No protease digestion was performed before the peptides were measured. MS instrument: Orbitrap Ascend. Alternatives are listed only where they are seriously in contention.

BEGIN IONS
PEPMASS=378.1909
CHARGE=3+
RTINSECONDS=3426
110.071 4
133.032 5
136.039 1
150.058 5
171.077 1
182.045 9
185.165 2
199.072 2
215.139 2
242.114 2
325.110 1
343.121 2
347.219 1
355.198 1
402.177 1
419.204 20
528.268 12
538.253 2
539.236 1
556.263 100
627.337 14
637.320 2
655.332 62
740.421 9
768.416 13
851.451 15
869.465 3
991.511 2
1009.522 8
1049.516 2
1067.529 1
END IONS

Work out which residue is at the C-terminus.
Methionine, M.

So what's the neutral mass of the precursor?
1131.551 Da, i.e. (m/z − 1.00728) × 3.

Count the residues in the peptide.
Length: 9 residues.

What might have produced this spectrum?
RFDHVITNM
Conf.: 0.99

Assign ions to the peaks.
150.058 (y1 +M), 419.204 (b3 +RFD), 556.263 (b4 +H), 655.332 (b5 +V), 768.416 (b6 +I), 869.465 (b7 +T), 402.177 (b3-NH3), 538.253 (b4-H2O), 539.236 (b4-NH3), 637.320 (b5-H2O), 851.451 (b7-H2O), 528.268 (a4), 627.337 (a5), 740.421 (a6), 215.139 (internal-IT), 110.071 (Imm-H)

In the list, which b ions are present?
b3, b4, b5, b6 and b7.

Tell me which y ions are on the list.
y1.

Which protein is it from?
Complement C1q subcomponent subunit B (C1QB, P02746), residues 141 to 149.